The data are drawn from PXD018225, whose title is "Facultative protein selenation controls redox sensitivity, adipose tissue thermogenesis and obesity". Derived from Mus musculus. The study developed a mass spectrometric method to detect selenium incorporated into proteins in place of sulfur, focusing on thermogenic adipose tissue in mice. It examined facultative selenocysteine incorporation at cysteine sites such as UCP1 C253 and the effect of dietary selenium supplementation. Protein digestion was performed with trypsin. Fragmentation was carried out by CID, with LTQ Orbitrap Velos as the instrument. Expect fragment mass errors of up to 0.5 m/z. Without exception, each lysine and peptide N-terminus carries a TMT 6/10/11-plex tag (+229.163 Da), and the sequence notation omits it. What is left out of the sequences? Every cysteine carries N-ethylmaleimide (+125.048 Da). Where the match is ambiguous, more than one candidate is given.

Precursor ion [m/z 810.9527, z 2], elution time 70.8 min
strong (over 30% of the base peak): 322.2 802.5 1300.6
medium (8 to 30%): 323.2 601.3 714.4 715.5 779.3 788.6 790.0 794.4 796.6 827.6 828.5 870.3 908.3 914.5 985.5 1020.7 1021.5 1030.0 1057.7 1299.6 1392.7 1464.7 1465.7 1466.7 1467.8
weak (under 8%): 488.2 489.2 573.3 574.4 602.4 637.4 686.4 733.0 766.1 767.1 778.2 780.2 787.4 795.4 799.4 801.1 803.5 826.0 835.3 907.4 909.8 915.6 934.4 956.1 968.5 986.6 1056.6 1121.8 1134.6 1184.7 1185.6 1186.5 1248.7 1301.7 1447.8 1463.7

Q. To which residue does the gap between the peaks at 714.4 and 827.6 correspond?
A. Taking the difference yields 113.2, in agreement with leucine or isoleucine (L/I), residue mass 113.1.

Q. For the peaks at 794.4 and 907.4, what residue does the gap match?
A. The gap is 113.0, which matches leucine or isoleucine (L/I), residue mass 113.1.

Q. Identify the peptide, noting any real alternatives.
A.
1. GSNLLLSAAQDFR, probability 0.99

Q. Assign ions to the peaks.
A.
mz,ion
322.2,y2+
488.2,b3+
573.3,a4+
601.3,b4+
602.4,b4+ isotope
686.4,a5+
714.4,b5+
794.4,y7+
795.4,y7+ isotope
827.6,b6+
907.4,y8+
914.5,b7+
915.6,b7+ isotope
1020.7,y9+
1021.5,y9+ isotope
1056.6,b9+
1184.7,b10+
1185.6,b10+ isotope
1299.6,b11+

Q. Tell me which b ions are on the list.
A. b3, b4, b5, b6, b7, b9, b10 and b11.

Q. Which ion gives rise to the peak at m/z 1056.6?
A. m/z 1056.6 is identified as b9+, representing the first 9 residues (GSNLLLSAA), charge 1+.